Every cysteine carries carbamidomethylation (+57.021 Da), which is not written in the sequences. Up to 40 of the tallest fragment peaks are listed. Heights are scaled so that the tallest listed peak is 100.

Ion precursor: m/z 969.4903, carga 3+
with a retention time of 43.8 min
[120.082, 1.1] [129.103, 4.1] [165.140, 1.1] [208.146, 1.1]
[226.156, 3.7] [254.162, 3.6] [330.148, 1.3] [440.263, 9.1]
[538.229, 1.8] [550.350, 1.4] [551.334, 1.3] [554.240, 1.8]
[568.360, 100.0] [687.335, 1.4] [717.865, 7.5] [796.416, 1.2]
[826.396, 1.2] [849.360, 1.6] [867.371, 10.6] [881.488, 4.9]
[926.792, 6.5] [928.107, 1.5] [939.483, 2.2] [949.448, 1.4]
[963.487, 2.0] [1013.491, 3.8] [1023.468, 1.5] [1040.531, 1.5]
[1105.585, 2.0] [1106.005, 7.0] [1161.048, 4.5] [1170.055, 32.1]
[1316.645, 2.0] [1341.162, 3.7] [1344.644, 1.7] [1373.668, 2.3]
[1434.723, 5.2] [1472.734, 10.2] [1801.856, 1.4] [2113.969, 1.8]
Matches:
1. KPPSEASELTFEGVPMTHSPTDPRPAK (confidence 90%)
PTMs: none
Formula: C127H200N34O42S
Monoisotopic mass: 2905.4280 Da
Mass error: +7.2 ppm
Share of listed intensity explained: 83%
Backbone bonds with an ion: 11 of 26
Source protein: Myosin light chain kinase 2, skeletal/cardiac muscle (MYLK2, Q9H1R3)
Position in protein: 166-192
Protein's organism: Homo sapiens
Neutral mass: 2905.449 Da
Peak labels: 568.360 [y(5)], 881.488 [y(8)], 1105.585 [y(10)], 1434.723 [y(13)], 717.865 [y(13)^2], 1341.162 [y(25)^2], 926.792 [y(26)^3], 226.156 [b(2)], 826.396 [b(8)], 939.483 [b(9)], 1040.531 [b(10)], 1316.645 [b(12)], 1373.668 [b(13)], 687.335 [b(13)^2], 1472.734 [b(14)], 1013.491 [b(19)^2], 1170.055 [b(22)^2], 129.103 [y(1)-H2O], 551.334 [y(5)-NH3], 208.146 [b(2)-H2O], 1161.048 [b(22)-H2O^2], 963.487 [precursor-H2O^3], 254.162 [int. PR], 330.148 [int. PMT], 554.240 [int. PMTHS], 120.082 [immonium F]

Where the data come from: Organism(s): Homo sapiens. Digest: trypsin. MS2 fragmentation method: HCD.